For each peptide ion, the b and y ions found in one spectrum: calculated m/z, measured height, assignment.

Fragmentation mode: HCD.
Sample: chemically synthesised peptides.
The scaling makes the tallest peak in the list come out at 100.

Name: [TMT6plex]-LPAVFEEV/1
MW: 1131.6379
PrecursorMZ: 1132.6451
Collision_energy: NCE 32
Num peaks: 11
247.129 1 y_2
343.254 100 b_1
440.307 8 b_2
511.344 47 b_3
523.240 3 y_4
610.413 54 b_4
622.308 1 y_5
757.481 22 b_5
790.398 25 y_7
886.524 21 b_6
1015.566 16 b_7

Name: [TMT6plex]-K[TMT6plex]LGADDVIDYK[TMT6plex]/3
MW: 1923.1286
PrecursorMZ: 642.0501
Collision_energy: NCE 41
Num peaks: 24
294.218 4 b_1²⁺
350.760 3 b_2²⁺
376.276 11 y_1
379.270 6 b_3²⁺
384.229 1 y_4²⁺
414.789 3 b_4²⁺
472.302 21 b_5²⁺
529.816 100 b_6²⁺
539.339 33 y_2
579.350 12 b_7²⁺
587.428 4 b_1
635.892 3 b_8²⁺
654.366 20 y_3
693.406 13 b_9²⁺
767.450 9 y_4
866.518 5 y_5
943.598 2 b_5
981.545 3 y_6
1058.625 11 b_6
1096.572 1 y_7
1157.693 2 b_7
1224.631 2 y_9
1337.715 2 y_10
1385.804 3 b_9

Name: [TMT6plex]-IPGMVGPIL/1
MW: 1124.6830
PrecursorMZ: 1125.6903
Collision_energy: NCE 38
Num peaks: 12
245.186 4 y_2
342.239 11 y_3
343.254 100 b_1
399.260 7 y_4
440.307 4 b_2
497.328 24 b_3
498.329 2 y_5
628.369 40 b_4
727.437 11 b_5
783.443 7 y_8
784.459 7 b_6
881.512 2 b_7

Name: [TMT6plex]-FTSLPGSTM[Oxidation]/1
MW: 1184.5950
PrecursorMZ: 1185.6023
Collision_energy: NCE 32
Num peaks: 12
166.053 2 y_1
267.101 2 y_2
377.239 14 b_1
478.286 18 b_2
508.207 29 y_5
565.318 81 b_3
621.291 3 y_6
678.402 100 b_4
775.455 3 b_5
832.477 8 b_6
919.509 10 b_7
1020.556 6 b_8

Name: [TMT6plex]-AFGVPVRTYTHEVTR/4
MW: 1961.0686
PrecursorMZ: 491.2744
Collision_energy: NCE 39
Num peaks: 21
175.119 80 y_1
276.167 17 y_2
301.207 33 b_1
321.172 8 y_5²⁺
375.235 30 y_3
448.276 38 b_2
478.798 10 b_7²⁺
504.278 54 y_4
505.297 100 b_3
529.321 11 b_8²⁺
604.366 32 b_4
610.853 8 b_9²⁺
631.336 5 y_10²⁺
641.337 16 y_5
661.377 13 b_10²⁺
679.862 25 y_11²⁺
742.384 6 y_6
757.907 4 y_13²⁺
800.487 5 b_6
905.448 6 y_7
1006.495 7 y_8

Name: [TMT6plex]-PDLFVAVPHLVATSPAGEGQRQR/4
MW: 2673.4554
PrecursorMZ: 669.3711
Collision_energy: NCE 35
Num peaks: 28
175.119 11 y_1
303.178 2 y_2
322.683 6 y_5²⁺
442.250 13 b_2
499.760 7 y_9²⁺
536.285 21 y_15³⁺
543.276 6 y_10²⁺
555.334 16 b_3
568.636 25 y_16³⁺
593.800 18 y_11²⁺
603.348 19 b_9²⁺
629.318 45 y_12²⁺
644.359 8 y_5
659.890 7 b_10²⁺
678.853 100 y_13²⁺
702.402 46 b_4
709.424 6 b_11²⁺
735.395 93 y_14²⁺
801.471 43 b_5
803.924 31 y_15²⁺
834.122 3 b_22³⁺
852.450 95 y_16²⁺
872.508 99 b_6
901.985 7 y_17²⁺
937.503 8 y_18²⁺
971.576 60 b_7
998.513 5 y_9
1060.572 5 y_20²⁺